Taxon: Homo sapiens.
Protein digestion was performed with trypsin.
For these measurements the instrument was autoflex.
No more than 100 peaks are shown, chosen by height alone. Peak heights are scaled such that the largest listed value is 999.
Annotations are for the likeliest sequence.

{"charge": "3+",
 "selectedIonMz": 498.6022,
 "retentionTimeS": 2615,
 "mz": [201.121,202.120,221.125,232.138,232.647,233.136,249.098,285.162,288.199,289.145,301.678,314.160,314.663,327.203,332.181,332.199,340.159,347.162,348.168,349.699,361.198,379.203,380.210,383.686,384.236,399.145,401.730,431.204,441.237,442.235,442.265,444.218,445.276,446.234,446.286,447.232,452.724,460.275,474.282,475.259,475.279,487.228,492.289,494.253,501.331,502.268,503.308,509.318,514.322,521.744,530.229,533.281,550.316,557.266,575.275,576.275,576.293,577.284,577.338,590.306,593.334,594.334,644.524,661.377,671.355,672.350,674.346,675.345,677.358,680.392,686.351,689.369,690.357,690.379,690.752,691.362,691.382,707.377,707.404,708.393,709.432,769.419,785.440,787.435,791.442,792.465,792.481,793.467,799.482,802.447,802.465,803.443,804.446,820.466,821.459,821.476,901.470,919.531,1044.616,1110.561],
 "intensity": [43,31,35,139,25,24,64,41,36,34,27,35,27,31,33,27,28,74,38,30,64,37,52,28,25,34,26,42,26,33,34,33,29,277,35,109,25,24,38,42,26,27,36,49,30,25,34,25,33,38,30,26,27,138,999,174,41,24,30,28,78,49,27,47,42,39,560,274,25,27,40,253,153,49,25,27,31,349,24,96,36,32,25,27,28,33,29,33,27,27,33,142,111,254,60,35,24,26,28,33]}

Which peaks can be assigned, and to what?
232.138,y2+ +GR
347.162,y3+ +D
446.234,y4+ +V
575.275,y5+ +E
674.346,y6+ +V
787.435,y7+ +L
901.470,y8+ +N
379.203,b3+ +QHL
492.289,b4+ +L
593.334,b5+ +T
707.377,b6+ +N
820.466,b7+ +L
919.531,b8+ +V
460.275,b8++
557.266,y5-H2O+
769.419,y7-H2O+
442.235,y8-H2O++
249.098,b2-NH3+
361.198,b3-H2O+
474.282,b4-H2O+
475.259,b4-NH3+
689.369,b6-H2O+
690.357,b6-NH3+
802.465,b7-H2O+
803.443,b7-NH3+
401.730,b7-H2O++
792.465,a7+
327.203,int(NLV)
442.265,int(LLTN)
348.168,y3+ 13C
576.275,y5+ 13C
577.284,y5+ 13C2
594.334,b5+ 13C
675.345,y6+ 13C
690.379,b6-H2O+ 13C
691.362,b6-NH3+ 13C
691.382,b6-H2O+ 13C2
793.467,a7+ 13C
804.446,b7-NH3+ 13C
821.476,b7+ 13C

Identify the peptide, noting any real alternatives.
* QHLLTNLVEVDGR | 99%

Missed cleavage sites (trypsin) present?
Missed sites: 0.